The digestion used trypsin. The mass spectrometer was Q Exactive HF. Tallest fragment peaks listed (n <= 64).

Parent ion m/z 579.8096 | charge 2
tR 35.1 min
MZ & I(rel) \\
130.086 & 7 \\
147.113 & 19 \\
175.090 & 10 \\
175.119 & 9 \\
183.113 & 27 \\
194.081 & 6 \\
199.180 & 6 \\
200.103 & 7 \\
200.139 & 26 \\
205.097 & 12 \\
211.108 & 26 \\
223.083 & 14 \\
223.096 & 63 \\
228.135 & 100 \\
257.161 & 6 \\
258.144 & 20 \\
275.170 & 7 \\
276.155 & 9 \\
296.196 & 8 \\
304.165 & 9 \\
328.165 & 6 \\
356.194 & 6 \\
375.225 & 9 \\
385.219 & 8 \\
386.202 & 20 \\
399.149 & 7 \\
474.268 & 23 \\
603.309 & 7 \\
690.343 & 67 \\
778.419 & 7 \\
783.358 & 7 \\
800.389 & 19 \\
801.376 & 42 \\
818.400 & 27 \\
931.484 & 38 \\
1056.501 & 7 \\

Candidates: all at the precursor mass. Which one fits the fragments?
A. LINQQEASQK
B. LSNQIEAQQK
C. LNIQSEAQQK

C

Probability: 0.99
Fragment ions: 228.135: b2, 690.343: y6, 801.376: y7-NH3, 931.484: y8, 818.400: y7, 200.139: a2, 211.108: b2-NH3, 474.268: y4, 386.202: y3-NH3, 258.144: y2-NH3, 800.389: y7-H2O, 147.113: y1, 385.219: y3-H2O, 603.309: y5, 200.103: int(AQ), 130.086: y1-NH3, 275.170: y2, 356.194: int(NIQ), 257.161: y2-H2O